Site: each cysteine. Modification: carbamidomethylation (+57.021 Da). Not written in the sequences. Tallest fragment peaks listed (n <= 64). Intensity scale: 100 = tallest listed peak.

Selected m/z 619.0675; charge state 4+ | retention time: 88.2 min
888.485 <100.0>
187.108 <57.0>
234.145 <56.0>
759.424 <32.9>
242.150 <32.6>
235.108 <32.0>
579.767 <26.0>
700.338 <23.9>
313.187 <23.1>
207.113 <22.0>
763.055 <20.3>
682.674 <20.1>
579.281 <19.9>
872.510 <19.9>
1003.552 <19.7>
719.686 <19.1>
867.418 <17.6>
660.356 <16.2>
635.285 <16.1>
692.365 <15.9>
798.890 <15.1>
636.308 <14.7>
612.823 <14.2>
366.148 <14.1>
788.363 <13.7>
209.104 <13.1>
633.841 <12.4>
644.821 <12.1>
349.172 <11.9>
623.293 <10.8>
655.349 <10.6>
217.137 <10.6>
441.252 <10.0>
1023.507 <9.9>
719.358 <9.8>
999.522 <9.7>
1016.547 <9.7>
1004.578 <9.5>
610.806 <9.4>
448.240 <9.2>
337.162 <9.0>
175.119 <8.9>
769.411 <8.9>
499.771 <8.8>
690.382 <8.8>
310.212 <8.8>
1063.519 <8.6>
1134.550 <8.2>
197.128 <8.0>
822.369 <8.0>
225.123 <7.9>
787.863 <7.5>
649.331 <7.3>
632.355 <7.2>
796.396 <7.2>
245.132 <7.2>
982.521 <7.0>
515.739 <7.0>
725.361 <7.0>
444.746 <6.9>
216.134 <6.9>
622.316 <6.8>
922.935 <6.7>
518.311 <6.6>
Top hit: SVLQALQHAEGDAHQPVIMVDSK (99%)
PTMs: none | Chemical formula: C106H173N31O35S | Monoisotopic mass: 2472.2431 Da | Backbone bonds with an ion: 13 of 22 | Taxon: Nematostella vectensis | Neutral mass: 2472.241 Da | Order not shown by the fragments: S1-V2, A5-Q7, A9-D12, A13-H14, P16-V17, S22-K23
Fragment ions: 888.485 [y8], 187.108 [b2], 234.145 [y2], 242.150 [int(LQ)], 313.187 [int(LQA)], 763.055 [y21³⁺], 682.674 [y19³⁺], 579.281 [y5], 867.418 [y16²⁺], 692.365 [y6], 798.890 [y15²⁺], 612.823 [y11²⁺], 209.104 [int(HA)], 349.172 [y3], 655.349 [int(PVIMVD)], 217.137 [int(IM-CO)], 441.252 [int(PVIM)], 1023.507 [y19²⁺], 999.522 [y9-NH3], 1016.547 [y9], 448.240 [y4], 337.162 [int(QHA)], 499.771 [y9-H2O²⁺], 310.212 [int(PVI)], 197.128 [int(PV)], 245.132 [int(IM)], 725.361 [y20³⁺], 444.746 [y8²⁺], 216.134 [y2-H2O], 922.935 [y17-NH3²⁺]

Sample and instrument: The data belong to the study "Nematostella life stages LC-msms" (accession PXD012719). Taxonomy: Nematostella vectensis. Digestion enzyme: trypsin. Run on Q Exactive, fragmented with HCD.